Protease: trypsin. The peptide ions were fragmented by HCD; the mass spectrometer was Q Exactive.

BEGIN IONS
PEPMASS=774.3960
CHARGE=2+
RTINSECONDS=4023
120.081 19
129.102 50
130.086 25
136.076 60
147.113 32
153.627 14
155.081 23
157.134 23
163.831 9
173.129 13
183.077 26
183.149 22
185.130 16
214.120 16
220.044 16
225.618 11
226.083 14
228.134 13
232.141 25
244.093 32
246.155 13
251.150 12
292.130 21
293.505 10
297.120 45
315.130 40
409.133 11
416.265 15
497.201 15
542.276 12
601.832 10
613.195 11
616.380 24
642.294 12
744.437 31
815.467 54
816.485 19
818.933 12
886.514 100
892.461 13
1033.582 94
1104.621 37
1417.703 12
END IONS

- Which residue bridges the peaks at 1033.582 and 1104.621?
  The separation is 71.039, consistent with alanine (A) at residue mass 71.037.

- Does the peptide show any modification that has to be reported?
  None.

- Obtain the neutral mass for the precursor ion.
  1546.777 Da [(m/z − 1.00728) × 2].

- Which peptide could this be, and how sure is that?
  * EANEAFAAQSIAVAR (confident)

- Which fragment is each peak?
  246.155 -> y2 | 416.265 -> y4 | 616.380 -> y6 | 744.437 -> y7 | 815.467 -> y8 | 886.514 -> y9 | 1033.582 -> y10 | 1104.621 -> y11 | 315.130 -> b3 | 183.077 -> b2-H2O | 297.120 -> b3-H2O | 497.201 -> b5-H2O | 157.134 -> int(IA-CO) | 185.130 -> int(IA) | 226.083 -> int(NE-H2O) | 244.093 -> int(NE) | 120.081 -> immonium F

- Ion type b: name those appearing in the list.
  b3.